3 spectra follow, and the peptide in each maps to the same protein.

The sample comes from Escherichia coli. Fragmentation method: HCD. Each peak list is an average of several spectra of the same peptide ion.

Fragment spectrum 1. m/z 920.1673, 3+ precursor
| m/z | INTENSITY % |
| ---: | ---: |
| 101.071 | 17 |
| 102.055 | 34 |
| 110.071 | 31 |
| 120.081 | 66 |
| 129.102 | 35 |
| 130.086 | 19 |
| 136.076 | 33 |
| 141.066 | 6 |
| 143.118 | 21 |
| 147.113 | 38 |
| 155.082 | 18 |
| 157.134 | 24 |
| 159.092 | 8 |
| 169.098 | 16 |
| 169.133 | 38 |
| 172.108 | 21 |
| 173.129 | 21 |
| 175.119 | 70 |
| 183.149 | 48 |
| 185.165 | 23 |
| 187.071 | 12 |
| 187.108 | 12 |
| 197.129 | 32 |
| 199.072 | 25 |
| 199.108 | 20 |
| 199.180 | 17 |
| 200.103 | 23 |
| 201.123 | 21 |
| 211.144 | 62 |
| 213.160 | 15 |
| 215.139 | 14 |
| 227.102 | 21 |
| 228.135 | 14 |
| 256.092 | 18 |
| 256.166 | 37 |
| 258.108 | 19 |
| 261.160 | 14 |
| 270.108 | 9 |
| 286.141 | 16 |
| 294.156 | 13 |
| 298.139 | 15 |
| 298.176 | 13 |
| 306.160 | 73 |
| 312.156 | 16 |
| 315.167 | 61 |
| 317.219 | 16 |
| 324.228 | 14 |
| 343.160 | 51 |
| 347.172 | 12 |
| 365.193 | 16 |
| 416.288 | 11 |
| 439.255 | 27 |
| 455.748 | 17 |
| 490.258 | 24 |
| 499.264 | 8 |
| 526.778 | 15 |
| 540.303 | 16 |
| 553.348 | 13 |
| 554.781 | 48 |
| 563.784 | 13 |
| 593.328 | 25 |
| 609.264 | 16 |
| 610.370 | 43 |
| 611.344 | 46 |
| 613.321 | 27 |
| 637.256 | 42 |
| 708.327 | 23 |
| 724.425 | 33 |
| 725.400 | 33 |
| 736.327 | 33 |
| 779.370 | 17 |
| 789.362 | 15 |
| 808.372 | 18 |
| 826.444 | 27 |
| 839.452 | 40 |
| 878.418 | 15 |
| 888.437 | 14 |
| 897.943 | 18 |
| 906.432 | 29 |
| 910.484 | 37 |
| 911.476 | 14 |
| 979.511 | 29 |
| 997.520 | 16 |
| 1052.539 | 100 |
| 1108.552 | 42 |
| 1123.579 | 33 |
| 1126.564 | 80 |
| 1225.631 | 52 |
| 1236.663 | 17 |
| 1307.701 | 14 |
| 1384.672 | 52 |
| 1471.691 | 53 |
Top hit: PLIDTAIDASEVILALAPETN[+0.9840]GHVAVK
Confidence: confident
Other possibilities: -
Labelled peaks: 1052.54 is y10+; 1126.56 is b11+; 211.14 is b2+; 1225.63 is b12+; 183.15 is a2+; 611.34 is b6+; 610.37 is y6+; 637.26 is PETN[+0.9840]GH internal; 1108.55 is b11-H2O+; 839.45 is b8+; 147.11 is y1+; 910.48 is b9+; 256.17 is ALA internal; 129.10 is y1-H2O+; 102.06 is E immonium; 725.40 is y7+; 1123.58 is y11+; 724.43 is b7+; 110.07 is H immonium; 979.51 is b10-H2O+; 439.26 is b4+; 826.44 is y8+; 593.33 is b6-H2O+; 130.09 is y1-NH3+; 1236.66 is y12+; 540.30 is b5+; 997.52 is b10+; 365.19 is GHVA internal; 317.22 is y3+; 298.14 is APE internal; 526.78 is y10++; 1307.70 is y13+; 911.48 is b9+ isotope; 324.23 is b3+; 294.16 is GHV internal; 553.35 is y5+; 416.29 is y4+

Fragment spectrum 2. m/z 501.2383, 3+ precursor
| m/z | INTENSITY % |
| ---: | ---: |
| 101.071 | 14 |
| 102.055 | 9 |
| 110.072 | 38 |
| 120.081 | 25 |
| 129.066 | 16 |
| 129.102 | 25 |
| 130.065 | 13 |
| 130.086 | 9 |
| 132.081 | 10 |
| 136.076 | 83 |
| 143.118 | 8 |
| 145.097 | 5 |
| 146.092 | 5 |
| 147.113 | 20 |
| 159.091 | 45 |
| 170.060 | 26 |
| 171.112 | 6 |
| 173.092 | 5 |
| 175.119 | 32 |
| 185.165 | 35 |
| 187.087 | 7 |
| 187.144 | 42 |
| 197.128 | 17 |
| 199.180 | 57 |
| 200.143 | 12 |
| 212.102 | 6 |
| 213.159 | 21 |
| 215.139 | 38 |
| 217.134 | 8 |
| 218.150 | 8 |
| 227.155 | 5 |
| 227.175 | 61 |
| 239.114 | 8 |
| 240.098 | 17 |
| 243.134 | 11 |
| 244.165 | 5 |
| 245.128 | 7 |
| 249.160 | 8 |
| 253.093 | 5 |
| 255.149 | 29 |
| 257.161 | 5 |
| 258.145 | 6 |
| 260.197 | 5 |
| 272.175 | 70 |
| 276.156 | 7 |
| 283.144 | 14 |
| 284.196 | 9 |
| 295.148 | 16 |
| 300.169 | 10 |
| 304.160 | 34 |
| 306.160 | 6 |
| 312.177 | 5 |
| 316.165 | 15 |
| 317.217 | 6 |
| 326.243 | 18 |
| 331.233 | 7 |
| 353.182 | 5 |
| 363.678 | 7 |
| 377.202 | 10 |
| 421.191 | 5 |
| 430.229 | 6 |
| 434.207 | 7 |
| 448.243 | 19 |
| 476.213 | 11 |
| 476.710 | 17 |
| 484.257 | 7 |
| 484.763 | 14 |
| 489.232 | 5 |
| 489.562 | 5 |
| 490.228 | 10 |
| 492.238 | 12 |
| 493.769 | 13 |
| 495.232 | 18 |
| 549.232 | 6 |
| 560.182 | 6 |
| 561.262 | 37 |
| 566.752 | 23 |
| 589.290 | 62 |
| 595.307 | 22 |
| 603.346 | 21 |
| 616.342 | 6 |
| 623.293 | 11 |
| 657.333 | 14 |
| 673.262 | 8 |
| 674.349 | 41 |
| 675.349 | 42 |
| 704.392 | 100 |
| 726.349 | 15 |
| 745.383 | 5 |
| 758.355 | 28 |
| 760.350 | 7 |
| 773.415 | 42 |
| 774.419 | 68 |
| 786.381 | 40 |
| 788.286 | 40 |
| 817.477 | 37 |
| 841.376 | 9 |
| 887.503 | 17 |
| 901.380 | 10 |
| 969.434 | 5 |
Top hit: QQLYQDHPWMR
Confidence: confident
Other possibilities: -
Labelled peaks: 136.08 is Y immonium; 589.29 is y4+; 159.09 is W immonium; 110.07 is H immonium; 175.12 is y1+; 566.75 is y8++; 495.23 is precursor-H2O+++; 476.71 is y7-NH3++; 240.10 is b2-NH3+; 295.15 is y4++; 726.35 is y5+; 101.07 is a1+; 492.24 is y3+; 623.29 is y9++; 476.21 is y7-H2O++; 841.38 is y6+; 239.11 is b2-H2O+; 363.68 is y5++; 306.16 is y2+; 353.18 is b3-NH3+; 421.19 is y6++; 969.43 is y7+

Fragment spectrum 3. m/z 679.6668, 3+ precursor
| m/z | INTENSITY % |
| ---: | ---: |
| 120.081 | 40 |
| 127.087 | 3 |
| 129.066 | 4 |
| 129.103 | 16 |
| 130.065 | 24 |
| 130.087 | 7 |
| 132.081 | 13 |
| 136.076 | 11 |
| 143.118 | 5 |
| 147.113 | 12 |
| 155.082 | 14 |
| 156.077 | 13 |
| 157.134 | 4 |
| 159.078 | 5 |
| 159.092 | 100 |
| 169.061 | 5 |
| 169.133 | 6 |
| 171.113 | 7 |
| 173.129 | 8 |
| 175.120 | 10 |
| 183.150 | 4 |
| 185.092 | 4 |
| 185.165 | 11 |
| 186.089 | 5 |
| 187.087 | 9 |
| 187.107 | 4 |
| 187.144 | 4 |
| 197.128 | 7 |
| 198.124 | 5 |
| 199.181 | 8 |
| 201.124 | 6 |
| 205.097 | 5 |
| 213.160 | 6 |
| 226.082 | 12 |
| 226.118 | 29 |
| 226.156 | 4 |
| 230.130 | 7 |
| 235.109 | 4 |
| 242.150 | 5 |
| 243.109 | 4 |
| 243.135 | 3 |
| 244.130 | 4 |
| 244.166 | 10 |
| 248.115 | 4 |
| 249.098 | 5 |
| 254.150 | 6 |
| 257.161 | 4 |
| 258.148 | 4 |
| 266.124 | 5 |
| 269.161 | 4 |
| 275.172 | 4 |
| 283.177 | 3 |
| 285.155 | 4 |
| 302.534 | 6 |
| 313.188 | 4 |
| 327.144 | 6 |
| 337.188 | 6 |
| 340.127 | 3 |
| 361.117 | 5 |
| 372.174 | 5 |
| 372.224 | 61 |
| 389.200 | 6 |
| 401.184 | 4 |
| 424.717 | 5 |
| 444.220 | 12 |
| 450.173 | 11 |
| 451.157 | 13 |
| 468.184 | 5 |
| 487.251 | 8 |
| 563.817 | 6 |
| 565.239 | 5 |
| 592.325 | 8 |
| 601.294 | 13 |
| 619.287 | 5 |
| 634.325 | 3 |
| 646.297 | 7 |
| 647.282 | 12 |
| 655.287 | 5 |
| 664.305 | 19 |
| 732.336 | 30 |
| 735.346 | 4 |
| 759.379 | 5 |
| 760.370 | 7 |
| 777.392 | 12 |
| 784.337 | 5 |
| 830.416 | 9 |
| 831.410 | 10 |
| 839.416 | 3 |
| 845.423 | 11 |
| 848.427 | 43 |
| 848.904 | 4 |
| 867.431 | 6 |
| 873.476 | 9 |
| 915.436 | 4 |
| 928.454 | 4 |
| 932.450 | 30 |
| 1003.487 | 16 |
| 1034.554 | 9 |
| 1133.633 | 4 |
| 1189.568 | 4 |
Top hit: QHSDPVLAWASIMNDPQK
Confidence: confident
Other possibilities: -
Labelled peaks: 159.09 is W immonium; 372.22 is y3+; 848.43 is b8+; 932.45 is y8+; 732.34 is y6+; 226.12 is PQ internal; 664.31 is b6+; 1003.49 is y9+; 129.10 is y1-H2O+; 451.16 is b4-NH3+; 601.29 is y5+; 147.11 is y1+; 647.28 is b6-NH3+; 777.39 is b7+; 226.08 is b4-NH3++; 450.17 is b4-H2O+; 185.17 is VL-CO internal; 845.42 is y7+; 830.42 is b8-H2O+; 173.13 is SI-CO internal; 487.25 is y4+; 130.09 is y1-NH3+; 760.37 is b7-NH3+; 197.13 is PV internal; 646.30 is b6-H2O+; 169.13 is PV-CO internal; 201.12 is SI internal; 389.20 is b7++; 213.16 is VL internal; 198.12 is PQ-CO internal; 759.38 is b7-H2O+; 159.08 is AS internal; 249.10 is b2-NH3+; 424.72 is b8++; 361.12 is MND internal; 468.18 is b4+; 565.24 is b5+; 266.12 is b2+; 244.13 is y4++; 258.15 is y2-NH3+; 257.16 is y2-H2O+; 248.12 is b2-H2O+; 1189.57 is y10+; 275.17 is y2+; 340.13 is HSD internal

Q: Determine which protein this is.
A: Respiratory nitrate reductase 2 alpha chain (narZ, P19319).

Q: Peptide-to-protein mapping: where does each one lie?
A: QHSDPVLAWASIMNDPQK (128-145), PLIDTAIDASEVILALAPETNGHVAVK (943-969), QQLYQDHPWMR (1042-1052).

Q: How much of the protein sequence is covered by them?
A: 4% of the protein: 56 of 1246 residues.